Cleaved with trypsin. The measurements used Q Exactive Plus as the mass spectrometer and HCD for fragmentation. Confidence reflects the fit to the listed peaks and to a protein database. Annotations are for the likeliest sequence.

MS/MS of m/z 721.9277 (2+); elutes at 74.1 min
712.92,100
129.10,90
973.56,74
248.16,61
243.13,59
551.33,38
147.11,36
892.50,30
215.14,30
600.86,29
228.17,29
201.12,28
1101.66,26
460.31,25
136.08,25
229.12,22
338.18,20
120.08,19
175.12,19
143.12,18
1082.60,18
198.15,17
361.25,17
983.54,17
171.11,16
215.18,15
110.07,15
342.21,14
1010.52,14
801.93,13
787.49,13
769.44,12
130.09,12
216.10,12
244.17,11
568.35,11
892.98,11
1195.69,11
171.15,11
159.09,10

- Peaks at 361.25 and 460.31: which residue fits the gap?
  The step is 99.06; valine (V) has residue mass 99.07 and matches it.

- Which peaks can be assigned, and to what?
  147.11 = y1 +K; 248.16 = y2 +T; 361.25 = y3 +I; 460.31 = y4 +V; 787.49 = y7 +IVD; 973.56 = y9 +GE; 1101.66 = y10 +K; 551.33 = y10 2+; 600.86 = y11 2+ +V; 243.13 = b2 +EL; 342.21 = b3 +V; 769.44 = b7; 983.54 = b9 +VD; 1082.60 = b10 +V; 1195.69 = b11 +I; 129.10 = y1-H2O; 130.09 = y1-NH3; 215.14 = a2; 712.92 = prec-H2O 2+; 228.17 = int(VK)

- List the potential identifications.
  ELVKGEIVDVITK (confidence 99%)

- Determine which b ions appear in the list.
  b2, b3, b7, b9, b10 and b11.

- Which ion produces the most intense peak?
  Ion prec-H2O 2+ is the peak at m/z 712.92: the whole peptide after loss of water.

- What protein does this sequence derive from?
  Delta(3,5)-Delta(2,4)-dienoyl-CoA isomerase, mitochondrial (WBGene00112157, A0A2A6B6E9, Pristionchus pacificus), residues 891 to 903.